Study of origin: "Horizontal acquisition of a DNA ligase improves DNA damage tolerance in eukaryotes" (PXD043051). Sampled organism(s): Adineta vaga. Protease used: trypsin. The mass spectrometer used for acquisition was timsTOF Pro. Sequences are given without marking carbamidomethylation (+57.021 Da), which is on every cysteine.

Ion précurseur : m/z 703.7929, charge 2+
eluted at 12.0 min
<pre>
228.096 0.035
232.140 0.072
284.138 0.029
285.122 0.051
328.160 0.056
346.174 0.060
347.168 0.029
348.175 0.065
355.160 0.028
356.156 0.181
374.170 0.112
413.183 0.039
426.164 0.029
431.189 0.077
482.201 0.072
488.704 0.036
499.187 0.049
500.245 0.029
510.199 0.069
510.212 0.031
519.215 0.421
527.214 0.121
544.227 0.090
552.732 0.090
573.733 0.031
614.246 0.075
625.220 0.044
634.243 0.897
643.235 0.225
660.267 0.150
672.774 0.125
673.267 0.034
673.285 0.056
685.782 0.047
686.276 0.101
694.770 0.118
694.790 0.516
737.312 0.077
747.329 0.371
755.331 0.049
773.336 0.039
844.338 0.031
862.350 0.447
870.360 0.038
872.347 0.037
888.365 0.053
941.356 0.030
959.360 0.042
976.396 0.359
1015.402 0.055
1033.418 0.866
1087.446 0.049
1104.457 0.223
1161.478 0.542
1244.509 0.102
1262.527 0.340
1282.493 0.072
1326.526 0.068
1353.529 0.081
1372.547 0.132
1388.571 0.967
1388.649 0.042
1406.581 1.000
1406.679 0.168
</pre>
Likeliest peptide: SGTGAGNDLDGDDGR (leaning); else SGTGGANDLDGDDGR (doubtful)
These differ by one swap of neighbours.
Fragment ions, taking the likeliest candidate: prec at 1406.581 | y6 at 634.243 | y10 at 1033.418 | y12 at 1161.478 | prec-H2O^2 at 694.790 | y8 at 862.350 | y5 at 519.215 | y7 at 747.329 | y9 at 976.396 | y13 at 1262.527 | b8-NH3 at 643.235 | y11 at 1104.457 | b5-H2O at 356.156 | b8 at 660.267 | b5 at 374.170 | y13-H2O at 1244.509 | y11^2 at 552.732 | b6 at 431.189 | y2 at 232.140 | a5 at 346.174 | y10-H2O at 1015.402 | b10 at 888.365 | b4-H2O at 285.122 | b9-H2O at 755.331 | y9-NH3 at 959.360 | b9 at 773.336 | b6-H2O at 413.183 | b10-H2O at 870.360 | y9^2 at 488.704 | b3-H2O at 228.096 | y8-H2O at 844.338 | y3 at 347.168